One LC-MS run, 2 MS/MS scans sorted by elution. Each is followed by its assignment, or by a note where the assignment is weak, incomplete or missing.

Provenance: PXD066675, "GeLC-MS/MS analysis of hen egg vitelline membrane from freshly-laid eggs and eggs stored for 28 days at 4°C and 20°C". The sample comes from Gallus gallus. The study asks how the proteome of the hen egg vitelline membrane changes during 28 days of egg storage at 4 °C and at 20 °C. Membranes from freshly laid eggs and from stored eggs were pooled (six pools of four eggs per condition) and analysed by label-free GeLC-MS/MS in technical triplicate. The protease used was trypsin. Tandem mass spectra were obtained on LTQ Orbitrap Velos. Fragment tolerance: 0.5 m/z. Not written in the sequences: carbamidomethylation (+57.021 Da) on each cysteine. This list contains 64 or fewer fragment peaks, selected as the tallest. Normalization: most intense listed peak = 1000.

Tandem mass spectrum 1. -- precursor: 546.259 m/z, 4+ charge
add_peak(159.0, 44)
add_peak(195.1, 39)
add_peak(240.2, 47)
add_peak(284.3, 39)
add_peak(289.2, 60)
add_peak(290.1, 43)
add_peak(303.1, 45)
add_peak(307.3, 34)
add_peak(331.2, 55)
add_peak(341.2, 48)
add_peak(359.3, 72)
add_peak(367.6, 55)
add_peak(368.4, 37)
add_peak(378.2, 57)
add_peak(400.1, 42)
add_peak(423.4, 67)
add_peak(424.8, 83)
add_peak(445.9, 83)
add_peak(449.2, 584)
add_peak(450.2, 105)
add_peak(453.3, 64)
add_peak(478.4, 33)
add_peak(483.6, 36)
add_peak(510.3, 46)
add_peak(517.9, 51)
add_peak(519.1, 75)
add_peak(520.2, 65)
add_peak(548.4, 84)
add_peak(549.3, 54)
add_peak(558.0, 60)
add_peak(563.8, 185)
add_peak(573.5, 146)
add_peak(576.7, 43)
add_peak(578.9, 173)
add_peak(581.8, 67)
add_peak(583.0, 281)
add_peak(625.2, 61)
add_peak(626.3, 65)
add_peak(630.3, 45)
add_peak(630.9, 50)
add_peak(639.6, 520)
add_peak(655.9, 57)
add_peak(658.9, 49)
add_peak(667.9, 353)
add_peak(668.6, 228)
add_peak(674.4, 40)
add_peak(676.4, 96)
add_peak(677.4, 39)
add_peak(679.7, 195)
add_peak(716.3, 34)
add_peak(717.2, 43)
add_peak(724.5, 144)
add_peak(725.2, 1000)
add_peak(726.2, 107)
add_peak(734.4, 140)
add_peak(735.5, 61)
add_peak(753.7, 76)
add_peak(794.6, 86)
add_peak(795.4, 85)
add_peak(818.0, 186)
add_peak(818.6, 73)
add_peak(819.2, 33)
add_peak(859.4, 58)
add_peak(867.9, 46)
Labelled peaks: -
Rank 1: unidentified

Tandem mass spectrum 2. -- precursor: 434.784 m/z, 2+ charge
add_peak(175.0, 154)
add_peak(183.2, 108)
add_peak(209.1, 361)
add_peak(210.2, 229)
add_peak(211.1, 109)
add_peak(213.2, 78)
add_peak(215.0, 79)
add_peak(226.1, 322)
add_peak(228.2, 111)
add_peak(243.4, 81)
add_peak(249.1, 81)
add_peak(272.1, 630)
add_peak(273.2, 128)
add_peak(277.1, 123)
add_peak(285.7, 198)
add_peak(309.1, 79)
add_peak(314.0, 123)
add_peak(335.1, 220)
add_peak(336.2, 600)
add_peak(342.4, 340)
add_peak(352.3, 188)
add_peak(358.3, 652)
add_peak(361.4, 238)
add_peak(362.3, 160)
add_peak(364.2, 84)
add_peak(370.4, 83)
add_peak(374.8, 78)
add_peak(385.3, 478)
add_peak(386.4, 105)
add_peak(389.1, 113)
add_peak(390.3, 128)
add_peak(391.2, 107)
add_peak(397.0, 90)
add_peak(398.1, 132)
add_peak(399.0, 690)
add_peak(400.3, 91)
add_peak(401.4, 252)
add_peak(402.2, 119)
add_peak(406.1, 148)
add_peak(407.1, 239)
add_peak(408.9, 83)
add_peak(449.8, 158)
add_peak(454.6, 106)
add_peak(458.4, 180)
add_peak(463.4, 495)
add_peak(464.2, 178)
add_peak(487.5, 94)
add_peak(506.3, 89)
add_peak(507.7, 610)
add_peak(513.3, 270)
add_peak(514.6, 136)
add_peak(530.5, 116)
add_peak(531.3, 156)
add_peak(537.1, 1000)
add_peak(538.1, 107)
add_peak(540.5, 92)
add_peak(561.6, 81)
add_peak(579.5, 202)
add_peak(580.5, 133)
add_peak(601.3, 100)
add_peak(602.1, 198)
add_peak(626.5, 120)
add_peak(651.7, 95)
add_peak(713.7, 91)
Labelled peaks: {"175.0": "y1 +R", "272.1": "y2 +P", "385.3": "y3 +L", "513.3": "y4 +K", "626.5": "y5 +L", "215.0": "a2", "386.4": "y3 isotope"}
Rank 1: [+42.0106]-LSLKLPR
Estimated probability: 90%
Other possibilities: n/a
Elemental formula: C40H73N11O10
Theoretical neutral mass: 867.5542 Da
Bonds covered: 5 of 6
Taxon: Gallus gallus